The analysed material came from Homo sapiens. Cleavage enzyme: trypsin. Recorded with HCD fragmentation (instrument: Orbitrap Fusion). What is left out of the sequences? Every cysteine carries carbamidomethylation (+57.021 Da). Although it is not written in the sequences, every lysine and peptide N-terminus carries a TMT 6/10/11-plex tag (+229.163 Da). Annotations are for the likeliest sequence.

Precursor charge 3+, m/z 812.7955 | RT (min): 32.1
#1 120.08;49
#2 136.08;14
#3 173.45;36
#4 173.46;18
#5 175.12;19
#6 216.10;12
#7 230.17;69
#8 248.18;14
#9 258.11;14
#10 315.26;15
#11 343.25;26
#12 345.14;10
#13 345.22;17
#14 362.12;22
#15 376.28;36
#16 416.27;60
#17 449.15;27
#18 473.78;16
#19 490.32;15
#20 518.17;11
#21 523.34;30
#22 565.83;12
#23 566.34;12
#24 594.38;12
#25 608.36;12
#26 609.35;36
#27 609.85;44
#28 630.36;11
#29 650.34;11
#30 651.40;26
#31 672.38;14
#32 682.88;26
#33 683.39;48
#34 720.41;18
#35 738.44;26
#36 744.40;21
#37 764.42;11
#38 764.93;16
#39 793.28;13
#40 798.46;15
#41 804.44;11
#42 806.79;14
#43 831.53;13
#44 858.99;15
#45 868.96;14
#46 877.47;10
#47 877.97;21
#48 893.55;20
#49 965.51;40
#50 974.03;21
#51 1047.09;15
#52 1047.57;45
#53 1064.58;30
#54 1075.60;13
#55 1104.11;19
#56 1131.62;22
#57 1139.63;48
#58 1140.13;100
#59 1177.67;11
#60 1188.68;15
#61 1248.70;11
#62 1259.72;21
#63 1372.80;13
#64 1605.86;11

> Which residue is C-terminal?
Arginine (R).

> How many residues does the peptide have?
Peptide length = 18 residues.

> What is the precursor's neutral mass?
The expression (m/z − 1.00728) × 3 evaluates to 2435.365 Da.

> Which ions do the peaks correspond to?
{"y(1) +R": 175.12, "y(3) +LG": 345.22, "y(5) +KE": 831.53, "y(5)^2": 416.27, "y(6)^2 +D": 473.78, "y(7) +E": 1075.60, "y(8) +L": 1188.68, "y(9) +A": 1259.72, "y(9)^2": 630.36, "y(10) +L": 1372.80, "y(14)^2": 858.99, "y(16)^2 +TE": 974.03, "y(17)^2 +F": 1047.57, "b(1) +L": 343.25, "b(2) +F": 490.32, "b(4) +TE": 720.41, "b(7) +STG": 965.51, "b(8) +V": 1064.58, "b(9) +L": 1177.67, "b(10) +A": 1248.70, "b(13) +LED": 1605.86, "a(1)": 315.26, "p-18^3": 806.79, "immonium F": 120.08, "tag ion": 230.17}

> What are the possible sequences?
LFTESTGVLALEDKELGR
How sure: high, 99%
Alternative assignments: nothing close

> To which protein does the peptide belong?
Calcium-dependent secretion activator 1 (CADPS, Q9ULU8), residues 462 to 479 (other genes whose proteins hold it: 1).

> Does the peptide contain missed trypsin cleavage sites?
Yes; the enzyme missed 1, after K14.

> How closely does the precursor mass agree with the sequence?
Compared with the calculated m/z (812.7965), the error amounts to -1.3 ppm.

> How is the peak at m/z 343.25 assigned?
At m/z 343.25 the ion is b(1), which denotes the first residue (L), charge 1+.